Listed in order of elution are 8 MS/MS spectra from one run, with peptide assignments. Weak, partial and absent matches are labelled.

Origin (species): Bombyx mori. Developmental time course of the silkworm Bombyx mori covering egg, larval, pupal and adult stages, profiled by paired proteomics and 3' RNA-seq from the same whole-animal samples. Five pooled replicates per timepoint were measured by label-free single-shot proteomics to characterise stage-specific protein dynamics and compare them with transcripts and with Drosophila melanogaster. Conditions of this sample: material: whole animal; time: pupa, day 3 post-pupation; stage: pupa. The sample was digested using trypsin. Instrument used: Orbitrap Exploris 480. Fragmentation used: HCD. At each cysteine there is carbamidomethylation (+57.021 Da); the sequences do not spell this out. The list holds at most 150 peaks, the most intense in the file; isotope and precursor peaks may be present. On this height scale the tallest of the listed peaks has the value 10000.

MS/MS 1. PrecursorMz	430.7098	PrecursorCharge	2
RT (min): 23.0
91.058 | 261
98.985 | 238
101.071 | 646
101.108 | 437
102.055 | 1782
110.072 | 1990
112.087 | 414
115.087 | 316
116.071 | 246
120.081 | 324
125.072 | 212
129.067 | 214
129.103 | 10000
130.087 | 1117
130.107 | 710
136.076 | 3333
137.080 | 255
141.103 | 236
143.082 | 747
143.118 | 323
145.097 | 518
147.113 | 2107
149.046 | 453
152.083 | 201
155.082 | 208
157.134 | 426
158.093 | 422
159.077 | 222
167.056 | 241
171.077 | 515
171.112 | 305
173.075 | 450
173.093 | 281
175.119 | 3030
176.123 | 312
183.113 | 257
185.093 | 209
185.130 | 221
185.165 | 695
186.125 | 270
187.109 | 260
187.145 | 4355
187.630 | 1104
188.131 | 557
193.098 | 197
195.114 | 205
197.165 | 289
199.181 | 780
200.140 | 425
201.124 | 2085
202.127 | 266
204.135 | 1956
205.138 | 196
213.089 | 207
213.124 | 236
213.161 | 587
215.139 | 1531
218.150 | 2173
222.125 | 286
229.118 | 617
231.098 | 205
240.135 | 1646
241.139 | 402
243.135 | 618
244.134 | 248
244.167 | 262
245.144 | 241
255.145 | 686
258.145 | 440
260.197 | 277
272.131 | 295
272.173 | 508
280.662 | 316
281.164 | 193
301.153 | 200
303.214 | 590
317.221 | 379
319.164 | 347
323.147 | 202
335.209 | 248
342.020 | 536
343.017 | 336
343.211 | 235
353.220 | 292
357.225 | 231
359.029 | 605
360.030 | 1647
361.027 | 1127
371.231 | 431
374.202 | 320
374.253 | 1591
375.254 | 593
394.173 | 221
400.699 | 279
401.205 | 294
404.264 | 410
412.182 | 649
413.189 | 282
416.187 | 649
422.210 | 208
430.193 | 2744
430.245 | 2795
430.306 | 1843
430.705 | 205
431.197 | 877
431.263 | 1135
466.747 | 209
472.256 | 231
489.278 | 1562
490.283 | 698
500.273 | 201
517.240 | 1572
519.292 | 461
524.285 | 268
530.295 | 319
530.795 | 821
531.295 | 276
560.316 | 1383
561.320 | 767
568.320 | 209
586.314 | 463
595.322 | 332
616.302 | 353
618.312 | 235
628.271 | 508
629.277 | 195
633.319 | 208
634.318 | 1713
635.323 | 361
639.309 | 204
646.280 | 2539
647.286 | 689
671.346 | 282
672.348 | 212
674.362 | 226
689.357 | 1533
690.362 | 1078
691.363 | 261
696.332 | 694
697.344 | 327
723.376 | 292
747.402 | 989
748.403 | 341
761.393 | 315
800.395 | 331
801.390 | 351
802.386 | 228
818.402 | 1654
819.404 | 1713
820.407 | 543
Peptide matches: none found

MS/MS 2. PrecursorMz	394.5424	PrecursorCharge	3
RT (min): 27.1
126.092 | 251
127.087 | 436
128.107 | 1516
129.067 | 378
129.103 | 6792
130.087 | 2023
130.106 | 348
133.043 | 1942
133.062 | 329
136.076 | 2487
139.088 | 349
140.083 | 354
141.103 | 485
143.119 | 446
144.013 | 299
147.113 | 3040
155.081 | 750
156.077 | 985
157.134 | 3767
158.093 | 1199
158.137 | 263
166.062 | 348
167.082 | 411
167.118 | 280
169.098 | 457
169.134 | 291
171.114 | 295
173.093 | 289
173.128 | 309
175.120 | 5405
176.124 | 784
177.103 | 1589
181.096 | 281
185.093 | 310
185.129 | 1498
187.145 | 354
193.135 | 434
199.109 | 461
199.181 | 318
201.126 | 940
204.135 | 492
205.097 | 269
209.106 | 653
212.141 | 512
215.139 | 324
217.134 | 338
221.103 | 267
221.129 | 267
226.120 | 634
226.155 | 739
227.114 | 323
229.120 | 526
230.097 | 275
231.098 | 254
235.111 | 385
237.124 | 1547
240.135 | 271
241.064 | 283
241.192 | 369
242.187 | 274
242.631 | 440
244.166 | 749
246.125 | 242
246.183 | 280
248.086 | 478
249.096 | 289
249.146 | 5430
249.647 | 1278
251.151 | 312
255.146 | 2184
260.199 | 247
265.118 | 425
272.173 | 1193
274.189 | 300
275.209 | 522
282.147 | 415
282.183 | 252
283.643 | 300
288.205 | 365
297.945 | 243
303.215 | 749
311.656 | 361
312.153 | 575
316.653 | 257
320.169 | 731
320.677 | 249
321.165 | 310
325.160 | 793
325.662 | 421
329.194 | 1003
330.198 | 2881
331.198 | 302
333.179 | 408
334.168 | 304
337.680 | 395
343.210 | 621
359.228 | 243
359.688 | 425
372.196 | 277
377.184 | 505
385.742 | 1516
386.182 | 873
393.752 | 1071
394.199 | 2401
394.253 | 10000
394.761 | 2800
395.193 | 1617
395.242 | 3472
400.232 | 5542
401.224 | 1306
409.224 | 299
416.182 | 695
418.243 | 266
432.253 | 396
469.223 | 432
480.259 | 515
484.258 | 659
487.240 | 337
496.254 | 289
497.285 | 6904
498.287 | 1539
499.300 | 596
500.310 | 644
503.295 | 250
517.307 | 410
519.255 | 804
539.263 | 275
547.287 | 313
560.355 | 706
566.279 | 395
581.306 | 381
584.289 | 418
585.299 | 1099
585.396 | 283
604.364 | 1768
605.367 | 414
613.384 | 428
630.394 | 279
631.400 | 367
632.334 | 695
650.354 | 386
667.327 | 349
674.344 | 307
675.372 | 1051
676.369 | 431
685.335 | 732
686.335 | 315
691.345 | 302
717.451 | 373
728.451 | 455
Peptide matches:
1. CPKPTTPGAPR [0.98]
Chemical formula: C50H84N16O15S | Matched intensity: 28% | Residues the ladder does not order: C1-T5
Fragment assignments: 133.043 -> a1; 158.093 -> y1-NH3; 175.120 -> y1; 176.124 -> y1 isotope; 226.120 -> internal PGA; 230.097 -> a2; 249.146 -> y5^2+; 249.647 -> y5^2+ isotope; 255.146 -> y2-NH3; 272.173 -> y2; 283.643 -> b5-H2O^2+; 334.168 -> b6-H2O^2+; 343.210 -> y3; 400.232 -> y4; 480.259 -> y5-NH3; 497.285 -> y5; 498.287 -> y5 isotope; 566.279 -> b5-H2O; 581.306 -> y6-NH3; 584.289 -> b5; 667.327 -> b6-H2O; 685.335 -> b6; 686.335 -> b6 isotope

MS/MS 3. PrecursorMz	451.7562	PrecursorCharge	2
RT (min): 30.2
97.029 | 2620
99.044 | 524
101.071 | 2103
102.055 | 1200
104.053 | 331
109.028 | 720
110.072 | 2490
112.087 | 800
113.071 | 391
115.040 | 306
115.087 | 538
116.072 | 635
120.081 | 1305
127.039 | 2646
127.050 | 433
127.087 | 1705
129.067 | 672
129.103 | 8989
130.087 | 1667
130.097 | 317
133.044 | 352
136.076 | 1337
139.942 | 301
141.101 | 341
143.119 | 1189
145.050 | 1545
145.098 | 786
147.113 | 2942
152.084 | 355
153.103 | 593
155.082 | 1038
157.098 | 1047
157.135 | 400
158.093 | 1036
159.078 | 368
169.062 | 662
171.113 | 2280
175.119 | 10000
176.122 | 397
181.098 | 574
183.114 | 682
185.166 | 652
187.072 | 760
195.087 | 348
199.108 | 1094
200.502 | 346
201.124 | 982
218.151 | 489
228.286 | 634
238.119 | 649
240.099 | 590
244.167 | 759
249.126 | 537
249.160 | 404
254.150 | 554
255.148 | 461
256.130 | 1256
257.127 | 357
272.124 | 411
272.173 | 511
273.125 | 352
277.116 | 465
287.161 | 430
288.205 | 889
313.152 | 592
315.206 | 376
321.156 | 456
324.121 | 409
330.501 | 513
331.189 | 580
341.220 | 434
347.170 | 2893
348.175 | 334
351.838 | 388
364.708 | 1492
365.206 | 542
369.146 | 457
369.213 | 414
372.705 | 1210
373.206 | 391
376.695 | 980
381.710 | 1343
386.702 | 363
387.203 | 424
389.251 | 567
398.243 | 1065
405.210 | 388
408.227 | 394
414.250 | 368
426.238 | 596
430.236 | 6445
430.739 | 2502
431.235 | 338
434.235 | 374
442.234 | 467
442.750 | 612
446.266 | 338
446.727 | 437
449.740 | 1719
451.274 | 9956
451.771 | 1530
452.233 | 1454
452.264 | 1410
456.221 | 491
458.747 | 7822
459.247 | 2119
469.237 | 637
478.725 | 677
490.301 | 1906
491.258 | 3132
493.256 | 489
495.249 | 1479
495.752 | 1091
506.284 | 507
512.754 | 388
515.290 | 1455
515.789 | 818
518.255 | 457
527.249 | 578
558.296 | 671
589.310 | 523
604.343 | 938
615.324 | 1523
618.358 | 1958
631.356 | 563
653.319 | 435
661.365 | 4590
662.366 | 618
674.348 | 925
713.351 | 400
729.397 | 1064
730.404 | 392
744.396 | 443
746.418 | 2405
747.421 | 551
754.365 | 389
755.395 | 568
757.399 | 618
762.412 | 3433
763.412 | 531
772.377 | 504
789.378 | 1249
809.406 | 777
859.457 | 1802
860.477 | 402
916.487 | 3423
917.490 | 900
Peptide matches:
1. GVQQTTLR [0.95]
Chemical formula: C37H67N13O13 | Matched intensity: 21% | Residues the ladder does not order: G1-V2
Fragment assignments: 101.071 -> imm(Q); 112.087 -> imm(R-NH3); 129.103 -> a2; 157.098 -> b2; 158.093 -> y1-NH3; 175.119 -> y1; 176.122 -> y1 isotope; 288.205 -> y2; 364.708 -> y6-H2O^2+; 365.206 -> y6-H2O^2+ isotope; 389.251 -> y3; 442.750 -> parent-H2O^2+; 490.301 -> y4; 618.358 -> y5; 729.397 -> y6-NH3; 730.404 -> y6-NH3 isotope; 746.418 -> y6; 747.421 -> y6 isotope

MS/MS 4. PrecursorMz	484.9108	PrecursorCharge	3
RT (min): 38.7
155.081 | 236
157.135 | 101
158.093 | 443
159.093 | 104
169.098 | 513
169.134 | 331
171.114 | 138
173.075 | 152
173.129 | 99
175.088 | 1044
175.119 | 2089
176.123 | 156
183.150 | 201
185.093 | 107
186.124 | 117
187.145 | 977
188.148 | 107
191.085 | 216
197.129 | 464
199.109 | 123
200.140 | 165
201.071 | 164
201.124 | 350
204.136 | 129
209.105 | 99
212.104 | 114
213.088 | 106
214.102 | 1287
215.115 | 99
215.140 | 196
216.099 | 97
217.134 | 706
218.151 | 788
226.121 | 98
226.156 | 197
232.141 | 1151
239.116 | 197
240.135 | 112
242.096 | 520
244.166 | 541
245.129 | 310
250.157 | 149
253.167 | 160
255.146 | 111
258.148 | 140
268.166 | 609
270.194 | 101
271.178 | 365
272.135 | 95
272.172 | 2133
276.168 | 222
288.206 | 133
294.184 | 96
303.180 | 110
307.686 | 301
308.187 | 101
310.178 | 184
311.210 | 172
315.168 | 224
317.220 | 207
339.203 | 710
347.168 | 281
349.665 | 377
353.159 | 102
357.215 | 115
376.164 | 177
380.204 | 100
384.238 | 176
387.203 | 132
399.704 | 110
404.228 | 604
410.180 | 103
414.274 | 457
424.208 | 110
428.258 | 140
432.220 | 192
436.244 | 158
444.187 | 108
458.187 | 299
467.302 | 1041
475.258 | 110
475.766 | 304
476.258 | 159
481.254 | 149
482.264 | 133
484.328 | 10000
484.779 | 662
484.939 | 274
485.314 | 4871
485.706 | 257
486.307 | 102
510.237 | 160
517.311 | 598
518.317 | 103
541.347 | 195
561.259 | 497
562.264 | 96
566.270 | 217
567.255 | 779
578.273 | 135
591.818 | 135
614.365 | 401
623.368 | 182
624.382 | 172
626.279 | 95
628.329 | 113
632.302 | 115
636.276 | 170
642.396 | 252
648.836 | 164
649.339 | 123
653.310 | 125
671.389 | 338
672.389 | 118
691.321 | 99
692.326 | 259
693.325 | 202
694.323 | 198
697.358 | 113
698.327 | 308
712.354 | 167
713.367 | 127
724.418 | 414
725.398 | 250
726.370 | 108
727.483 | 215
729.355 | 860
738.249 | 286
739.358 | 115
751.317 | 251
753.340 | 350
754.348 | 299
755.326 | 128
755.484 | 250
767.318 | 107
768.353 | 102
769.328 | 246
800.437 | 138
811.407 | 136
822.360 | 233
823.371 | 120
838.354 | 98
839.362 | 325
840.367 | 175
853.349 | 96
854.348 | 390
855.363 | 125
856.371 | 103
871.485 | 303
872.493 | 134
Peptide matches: none found

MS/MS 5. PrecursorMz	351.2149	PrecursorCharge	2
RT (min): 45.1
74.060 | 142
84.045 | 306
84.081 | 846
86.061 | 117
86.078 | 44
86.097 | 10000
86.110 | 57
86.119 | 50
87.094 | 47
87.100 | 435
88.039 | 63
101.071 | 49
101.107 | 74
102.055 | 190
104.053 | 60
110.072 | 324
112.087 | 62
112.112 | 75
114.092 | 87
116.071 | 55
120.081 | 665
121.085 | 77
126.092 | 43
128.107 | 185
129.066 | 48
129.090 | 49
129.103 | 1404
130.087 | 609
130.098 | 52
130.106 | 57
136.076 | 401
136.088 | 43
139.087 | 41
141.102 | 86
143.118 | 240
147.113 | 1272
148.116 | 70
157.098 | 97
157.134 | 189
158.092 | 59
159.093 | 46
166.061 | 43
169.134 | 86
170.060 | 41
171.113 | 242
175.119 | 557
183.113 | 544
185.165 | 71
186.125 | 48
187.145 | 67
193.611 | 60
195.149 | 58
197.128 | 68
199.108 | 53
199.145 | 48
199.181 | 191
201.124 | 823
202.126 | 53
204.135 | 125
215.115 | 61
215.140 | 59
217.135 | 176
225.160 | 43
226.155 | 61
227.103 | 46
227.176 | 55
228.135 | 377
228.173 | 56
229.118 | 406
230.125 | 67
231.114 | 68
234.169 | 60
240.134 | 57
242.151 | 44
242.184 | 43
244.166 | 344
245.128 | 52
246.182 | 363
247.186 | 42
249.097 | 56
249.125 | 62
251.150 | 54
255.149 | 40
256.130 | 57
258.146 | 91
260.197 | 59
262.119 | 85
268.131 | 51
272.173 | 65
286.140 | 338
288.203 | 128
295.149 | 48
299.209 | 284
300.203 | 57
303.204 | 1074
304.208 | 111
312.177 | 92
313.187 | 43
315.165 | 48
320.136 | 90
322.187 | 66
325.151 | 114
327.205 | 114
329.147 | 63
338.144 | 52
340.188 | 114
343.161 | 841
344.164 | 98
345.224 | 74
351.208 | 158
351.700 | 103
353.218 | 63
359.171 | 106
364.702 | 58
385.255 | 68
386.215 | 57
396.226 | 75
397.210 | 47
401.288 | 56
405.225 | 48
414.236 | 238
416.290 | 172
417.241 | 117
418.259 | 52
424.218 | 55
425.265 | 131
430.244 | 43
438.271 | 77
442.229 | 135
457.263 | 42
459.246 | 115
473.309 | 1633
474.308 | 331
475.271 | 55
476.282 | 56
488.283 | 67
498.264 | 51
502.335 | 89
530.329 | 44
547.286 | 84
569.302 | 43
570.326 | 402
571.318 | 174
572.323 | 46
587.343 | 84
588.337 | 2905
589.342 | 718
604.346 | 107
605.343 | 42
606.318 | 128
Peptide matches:
1. LGAAELK [0.65]
Fragment assignments: 84.045 -> imm(E-H2O); 84.081 -> imm(K-NH3); 86.097 -> imm(L/I); 101.071 -> internal GA-CO; 101.107 -> imm(K); 102.055 -> imm(E); 129.066 -> internal GA; 129.103 -> y1-H2O; 130.087 -> y1-NH3; 130.106 -> y1-H2O isotope; 143.118 -> a2; 147.113 -> y1; 148.116 -> y1 isotope; 171.113 -> b2; 242.151 -> b3; 242.184 -> y2-H2O; 260.197 -> y2; 313.187 -> b4; 329.147 -> internal GAAE; 414.236 -> a5; 424.218 -> b5-H2O; 442.229 -> b5; 570.326 -> y6-H2O; 571.318 -> y6-NH3; 572.323 -> y6-NH3 isotope; 588.337 -> y6; 589.342 -> y6 isotope

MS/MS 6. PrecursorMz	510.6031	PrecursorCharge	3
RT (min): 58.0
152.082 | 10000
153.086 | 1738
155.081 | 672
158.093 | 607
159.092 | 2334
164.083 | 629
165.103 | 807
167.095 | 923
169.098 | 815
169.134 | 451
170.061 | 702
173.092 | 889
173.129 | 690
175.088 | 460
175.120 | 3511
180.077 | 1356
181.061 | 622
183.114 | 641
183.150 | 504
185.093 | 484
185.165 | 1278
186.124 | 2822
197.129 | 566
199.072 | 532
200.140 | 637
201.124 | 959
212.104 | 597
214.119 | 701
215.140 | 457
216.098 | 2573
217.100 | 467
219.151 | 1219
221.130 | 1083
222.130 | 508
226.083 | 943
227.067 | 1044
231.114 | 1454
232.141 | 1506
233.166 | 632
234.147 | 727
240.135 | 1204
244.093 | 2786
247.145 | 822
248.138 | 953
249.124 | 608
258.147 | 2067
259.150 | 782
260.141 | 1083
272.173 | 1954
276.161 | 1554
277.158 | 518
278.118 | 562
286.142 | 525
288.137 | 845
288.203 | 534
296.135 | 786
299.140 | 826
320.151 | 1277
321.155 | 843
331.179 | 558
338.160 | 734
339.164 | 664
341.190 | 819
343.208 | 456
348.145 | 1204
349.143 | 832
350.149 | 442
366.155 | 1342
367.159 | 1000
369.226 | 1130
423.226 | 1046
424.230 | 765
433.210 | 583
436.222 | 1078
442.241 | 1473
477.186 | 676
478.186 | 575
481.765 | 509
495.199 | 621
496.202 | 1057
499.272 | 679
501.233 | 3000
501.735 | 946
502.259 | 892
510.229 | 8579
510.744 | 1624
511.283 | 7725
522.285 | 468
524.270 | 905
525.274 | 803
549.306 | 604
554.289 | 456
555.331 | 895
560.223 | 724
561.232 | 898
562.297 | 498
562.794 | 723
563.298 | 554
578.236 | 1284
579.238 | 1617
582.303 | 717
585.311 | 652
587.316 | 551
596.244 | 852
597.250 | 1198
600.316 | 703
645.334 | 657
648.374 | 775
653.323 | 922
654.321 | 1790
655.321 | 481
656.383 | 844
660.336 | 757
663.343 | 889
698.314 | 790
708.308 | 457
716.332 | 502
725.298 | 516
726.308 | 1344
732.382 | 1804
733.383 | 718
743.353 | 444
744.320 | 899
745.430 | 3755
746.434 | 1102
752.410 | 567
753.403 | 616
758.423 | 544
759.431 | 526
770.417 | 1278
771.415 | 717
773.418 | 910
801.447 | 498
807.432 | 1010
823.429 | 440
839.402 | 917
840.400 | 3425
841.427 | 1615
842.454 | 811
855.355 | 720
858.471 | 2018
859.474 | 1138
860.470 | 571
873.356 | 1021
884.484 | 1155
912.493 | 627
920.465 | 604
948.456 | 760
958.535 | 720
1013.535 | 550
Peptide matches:
1. DQLSQVNPPKFEK [0.85]
Chemical formula: C68H108N18O22 | Matched intensity: 15% | Residues the ladder does not order: D1-Q2, S4-Q5, V6-N7, P9-K10, E12-K13
Fragment assignments: 216.098 -> a2; 217.100 -> a2 isotope; 226.083 -> b2-H2O; 227.067 -> b2-NH3; 244.093 -> b2; 258.147 -> y2-H2O; 259.150 -> y2-H2O isotope; 276.161 -> y2; 423.226 -> y3; 554.289 -> b10^2+; 587.316 -> y10^2+; 648.374 -> y5; 653.323 -> b6-H2O; 654.321 -> b6-NH3; 655.321 -> b6-NH3 isotope; 745.430 -> y6; 746.434 -> y6 isotope; 842.454 -> y7-NH3; 958.535 -> y8

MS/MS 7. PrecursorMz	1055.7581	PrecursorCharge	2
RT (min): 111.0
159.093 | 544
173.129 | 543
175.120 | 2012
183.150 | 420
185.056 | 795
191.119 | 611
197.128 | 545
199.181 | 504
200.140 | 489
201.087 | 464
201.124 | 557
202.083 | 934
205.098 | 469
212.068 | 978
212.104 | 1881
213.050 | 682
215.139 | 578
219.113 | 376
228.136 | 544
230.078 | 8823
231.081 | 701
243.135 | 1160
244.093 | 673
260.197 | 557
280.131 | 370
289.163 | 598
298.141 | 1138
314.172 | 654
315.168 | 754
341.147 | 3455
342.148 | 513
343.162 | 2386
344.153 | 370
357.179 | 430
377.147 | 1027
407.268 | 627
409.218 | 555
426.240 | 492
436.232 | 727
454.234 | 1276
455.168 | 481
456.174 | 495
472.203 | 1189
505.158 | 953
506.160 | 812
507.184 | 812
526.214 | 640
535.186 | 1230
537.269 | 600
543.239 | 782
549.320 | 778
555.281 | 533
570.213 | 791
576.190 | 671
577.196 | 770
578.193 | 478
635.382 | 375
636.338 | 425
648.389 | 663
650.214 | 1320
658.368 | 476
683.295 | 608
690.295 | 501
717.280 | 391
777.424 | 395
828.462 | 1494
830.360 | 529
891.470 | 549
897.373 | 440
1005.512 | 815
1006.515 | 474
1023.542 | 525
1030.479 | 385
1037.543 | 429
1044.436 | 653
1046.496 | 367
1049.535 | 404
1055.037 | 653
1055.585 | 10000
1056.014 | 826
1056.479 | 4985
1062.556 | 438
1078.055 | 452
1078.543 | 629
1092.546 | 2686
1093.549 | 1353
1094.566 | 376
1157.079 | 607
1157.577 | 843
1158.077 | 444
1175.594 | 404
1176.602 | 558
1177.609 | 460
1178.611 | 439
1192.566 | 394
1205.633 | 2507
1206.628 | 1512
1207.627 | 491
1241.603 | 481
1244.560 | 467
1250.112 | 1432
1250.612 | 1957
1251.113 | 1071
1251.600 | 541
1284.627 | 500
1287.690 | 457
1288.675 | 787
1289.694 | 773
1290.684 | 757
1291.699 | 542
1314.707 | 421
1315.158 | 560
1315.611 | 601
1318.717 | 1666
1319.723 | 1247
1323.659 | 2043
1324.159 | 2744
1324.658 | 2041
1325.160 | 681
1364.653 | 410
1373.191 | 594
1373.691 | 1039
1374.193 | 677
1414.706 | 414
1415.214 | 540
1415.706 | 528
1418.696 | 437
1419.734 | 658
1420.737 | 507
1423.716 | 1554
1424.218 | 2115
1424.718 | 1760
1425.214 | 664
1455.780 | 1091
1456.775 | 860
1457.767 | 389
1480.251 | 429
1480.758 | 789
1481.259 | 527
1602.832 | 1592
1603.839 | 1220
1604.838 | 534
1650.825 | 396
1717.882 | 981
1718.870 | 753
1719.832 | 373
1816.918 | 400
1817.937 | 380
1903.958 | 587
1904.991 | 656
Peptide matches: not identified

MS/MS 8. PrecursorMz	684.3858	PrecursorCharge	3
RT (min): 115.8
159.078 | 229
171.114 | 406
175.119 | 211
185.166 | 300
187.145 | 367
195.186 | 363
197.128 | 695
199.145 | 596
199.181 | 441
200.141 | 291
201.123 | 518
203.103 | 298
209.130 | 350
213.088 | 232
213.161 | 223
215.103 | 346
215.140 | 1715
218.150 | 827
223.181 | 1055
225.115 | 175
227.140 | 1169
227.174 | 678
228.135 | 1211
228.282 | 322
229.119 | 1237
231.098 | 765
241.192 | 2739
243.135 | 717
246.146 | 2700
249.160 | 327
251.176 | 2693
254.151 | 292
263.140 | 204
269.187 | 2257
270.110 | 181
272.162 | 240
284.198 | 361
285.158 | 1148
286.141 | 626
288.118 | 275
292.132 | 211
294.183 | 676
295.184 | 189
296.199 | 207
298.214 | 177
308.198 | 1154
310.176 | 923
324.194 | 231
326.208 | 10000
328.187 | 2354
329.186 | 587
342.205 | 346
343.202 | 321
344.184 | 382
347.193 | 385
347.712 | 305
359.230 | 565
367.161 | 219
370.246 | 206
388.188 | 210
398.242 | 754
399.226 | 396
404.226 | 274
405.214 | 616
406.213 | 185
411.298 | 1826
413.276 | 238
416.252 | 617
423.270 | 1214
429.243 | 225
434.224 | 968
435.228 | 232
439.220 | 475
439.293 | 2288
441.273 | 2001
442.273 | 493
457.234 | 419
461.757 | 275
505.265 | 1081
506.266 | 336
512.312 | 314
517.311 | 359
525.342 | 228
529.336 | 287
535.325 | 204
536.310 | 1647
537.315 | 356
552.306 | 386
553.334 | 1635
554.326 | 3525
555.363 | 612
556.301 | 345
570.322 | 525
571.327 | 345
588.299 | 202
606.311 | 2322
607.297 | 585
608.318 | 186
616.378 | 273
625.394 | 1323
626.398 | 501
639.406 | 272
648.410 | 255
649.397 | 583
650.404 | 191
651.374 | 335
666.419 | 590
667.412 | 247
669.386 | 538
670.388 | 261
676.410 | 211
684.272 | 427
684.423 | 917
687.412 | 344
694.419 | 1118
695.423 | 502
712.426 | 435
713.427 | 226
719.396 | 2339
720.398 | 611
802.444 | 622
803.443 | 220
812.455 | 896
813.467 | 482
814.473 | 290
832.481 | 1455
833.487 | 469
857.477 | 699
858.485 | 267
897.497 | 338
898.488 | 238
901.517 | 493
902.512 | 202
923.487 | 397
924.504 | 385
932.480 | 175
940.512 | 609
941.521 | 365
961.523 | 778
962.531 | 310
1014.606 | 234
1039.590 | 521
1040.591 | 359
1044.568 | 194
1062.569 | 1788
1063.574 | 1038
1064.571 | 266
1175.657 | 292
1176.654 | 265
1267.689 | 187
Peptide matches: unassigned